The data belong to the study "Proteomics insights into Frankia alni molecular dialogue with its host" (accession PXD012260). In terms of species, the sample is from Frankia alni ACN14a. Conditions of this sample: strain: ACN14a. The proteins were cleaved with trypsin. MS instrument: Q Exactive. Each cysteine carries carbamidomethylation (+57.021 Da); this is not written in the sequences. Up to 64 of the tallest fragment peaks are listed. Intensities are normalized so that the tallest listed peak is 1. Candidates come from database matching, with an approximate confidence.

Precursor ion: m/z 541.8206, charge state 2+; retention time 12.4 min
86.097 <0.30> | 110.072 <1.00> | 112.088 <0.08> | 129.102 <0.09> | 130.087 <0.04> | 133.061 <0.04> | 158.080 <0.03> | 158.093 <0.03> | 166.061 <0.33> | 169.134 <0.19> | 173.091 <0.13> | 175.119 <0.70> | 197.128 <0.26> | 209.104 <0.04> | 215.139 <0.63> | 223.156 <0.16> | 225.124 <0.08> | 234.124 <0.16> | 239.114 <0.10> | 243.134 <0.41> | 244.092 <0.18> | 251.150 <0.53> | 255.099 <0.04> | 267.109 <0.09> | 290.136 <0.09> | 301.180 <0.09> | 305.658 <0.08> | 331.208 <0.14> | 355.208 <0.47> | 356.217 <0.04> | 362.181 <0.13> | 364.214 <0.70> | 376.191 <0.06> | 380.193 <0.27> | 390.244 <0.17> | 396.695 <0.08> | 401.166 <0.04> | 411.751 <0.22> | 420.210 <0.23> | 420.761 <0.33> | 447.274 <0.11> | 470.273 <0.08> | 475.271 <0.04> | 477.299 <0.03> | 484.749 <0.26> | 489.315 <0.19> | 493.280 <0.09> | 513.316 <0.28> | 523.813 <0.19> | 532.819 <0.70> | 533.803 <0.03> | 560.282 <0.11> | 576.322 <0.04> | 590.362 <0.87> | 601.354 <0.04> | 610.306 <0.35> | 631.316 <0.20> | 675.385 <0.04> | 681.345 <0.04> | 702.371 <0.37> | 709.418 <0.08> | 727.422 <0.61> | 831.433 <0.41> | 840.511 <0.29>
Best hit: EILHTVSKR (confidence 99%)
Modifications: none
Precursor mass error: +2.1 ppm
Intensity explained: 62%
Cleavages seen: 7 of 8
From protein: Enzyme putative FAD/NAD(P)-binding domain (FRAAL4528, Q0RH63)
Taxon: Frankia alni
Precursor neutral mass: 1081.627 Da
Order not shown by the fragments: S7-K8
Fragment annotation: {"Imm-L/I": 86.097, "Imm-H": 110.072, "Imm-R-NH3": 112.088, "y1-NH3": 158.093, "y1": 175.119, "a2": 215.139, "int LH-CO": 223.156, "b2-H2O": 225.124, "int HT": 239.114, "b2": 243.134, "int LH": 251.150, "y6-H2O++": 355.208, "b3": 356.217, "y6++": 364.214, "y3": 390.244, "y7-H2O++": 411.751, "y7++": 420.761, "b4-H2O": 475.271, "y8++": 477.299, "y4": 489.315, "b4": 493.280, "p-H2O++": 532.819, "y5": 590.362, "b6-H2O": 675.385, "y6-H2O": 709.418, "y6": 727.422, "y7": 840.511}